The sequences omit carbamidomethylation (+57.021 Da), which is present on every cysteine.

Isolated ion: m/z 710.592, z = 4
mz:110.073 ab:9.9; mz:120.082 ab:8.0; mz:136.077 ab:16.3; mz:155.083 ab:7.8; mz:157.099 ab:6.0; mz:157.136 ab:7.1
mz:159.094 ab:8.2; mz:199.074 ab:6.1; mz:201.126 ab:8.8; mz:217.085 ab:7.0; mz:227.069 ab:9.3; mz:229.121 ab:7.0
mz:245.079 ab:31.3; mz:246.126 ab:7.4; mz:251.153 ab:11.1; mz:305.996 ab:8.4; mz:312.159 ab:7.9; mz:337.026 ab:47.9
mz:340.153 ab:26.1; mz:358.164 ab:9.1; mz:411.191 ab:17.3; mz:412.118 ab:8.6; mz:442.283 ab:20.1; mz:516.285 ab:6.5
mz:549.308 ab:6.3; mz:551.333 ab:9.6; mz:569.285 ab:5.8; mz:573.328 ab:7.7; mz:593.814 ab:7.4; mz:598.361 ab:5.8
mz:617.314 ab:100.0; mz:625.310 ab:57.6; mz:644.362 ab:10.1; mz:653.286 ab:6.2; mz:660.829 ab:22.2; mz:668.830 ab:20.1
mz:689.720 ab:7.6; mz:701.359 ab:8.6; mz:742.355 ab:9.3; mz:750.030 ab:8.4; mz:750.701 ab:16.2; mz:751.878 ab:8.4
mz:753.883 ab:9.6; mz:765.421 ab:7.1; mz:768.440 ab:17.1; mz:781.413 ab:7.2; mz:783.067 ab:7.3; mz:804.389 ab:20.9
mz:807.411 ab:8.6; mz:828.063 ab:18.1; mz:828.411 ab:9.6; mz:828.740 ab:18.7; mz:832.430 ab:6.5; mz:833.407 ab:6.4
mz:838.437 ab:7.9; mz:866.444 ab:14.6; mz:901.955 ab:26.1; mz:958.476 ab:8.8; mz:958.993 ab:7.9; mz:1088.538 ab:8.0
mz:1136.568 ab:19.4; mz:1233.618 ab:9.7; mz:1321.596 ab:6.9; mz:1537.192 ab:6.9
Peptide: EDLAYMNHIM[Oxidation]VSVSPPEEHAMPIGR
P(correct): 0.50
Other possibilities: EDLAYM[Oxidation]NHIMVSVSPPEEHAMPIGR 0.50
Localization is not certain.
Measured neutral mass: 2838.339 Da
What each peak is under the best match:
mz:110.073 ab:9.9 immonium H; mz:120.082 ab:8.0 none; mz:136.077 ab:16.3 immonium Y; mz:155.083 ab:7.8 none; mz:157.099 ab:6.0 none; mz:157.136 ab:7.1 none
mz:159.094 ab:8.2 none; mz:199.074 ab:6.1 none; mz:201.126 ab:8.8 internal DL-CO; mz:217.085 ab:7.0 a2; mz:227.069 ab:9.3 b2-H2O; mz:229.121 ab:7.0 internal DL
mz:245.079 ab:31.3 b2; mz:246.126 ab:7.4 none; mz:251.153 ab:11.1 internal HI; mz:305.996 ab:8.4 none; mz:312.159 ab:7.9 none; mz:337.026 ab:47.9 none
mz:340.153 ab:26.1 b3-H2O; mz:358.164 ab:9.1 b3; mz:411.191 ab:17.3 b4-H2O; mz:412.118 ab:8.6 none; mz:442.283 ab:20.1 y4; mz:516.285 ab:6.5 none
mz:549.308 ab:6.3 none; mz:551.333 ab:9.6 none; mz:569.285 ab:5.8 none; mz:573.328 ab:7.7 y5; mz:593.814 ab:7.4 none; mz:598.361 ab:5.8 none
mz:617.314 ab:100.0 y11^2; mz:625.310 ab:57.6 none; mz:644.362 ab:10.1 y6; mz:653.286 ab:6.2 none; mz:660.829 ab:22.2 y12^2; mz:668.830 ab:20.1 none
mz:689.720 ab:7.6 none; mz:701.359 ab:8.6 y13-H2O^2; mz:742.355 ab:9.3 none; mz:750.030 ab:8.4 y20^3; mz:750.701 ab:16.2 none; mz:751.878 ab:8.4 none
mz:753.883 ab:9.6 y14^2; mz:765.421 ab:7.1 none; mz:768.440 ab:17.1 none; mz:781.413 ab:7.2 y7; mz:783.067 ab:7.3 none; mz:804.389 ab:20.9 y21^3
mz:807.411 ab:8.6 none; mz:828.063 ab:18.1 y22^3; mz:828.411 ab:9.6 none; mz:828.740 ab:18.7 none; mz:832.430 ab:6.5 none; mz:833.407 ab:6.4 none
mz:838.437 ab:7.9 none; mz:866.444 ab:14.6 none; mz:901.955 ab:26.1 none; mz:958.476 ab:8.8 none; mz:958.993 ab:7.9 none; mz:1088.538 ab:8.0 none
mz:1136.568 ab:19.4 y10; mz:1233.618 ab:9.7 y11; mz:1321.596 ab:6.9 none; mz:1537.192 ab:6.9 none

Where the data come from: The origin of the sample is Homo sapiens. Digested with trypsin. Fragmentation by HCD.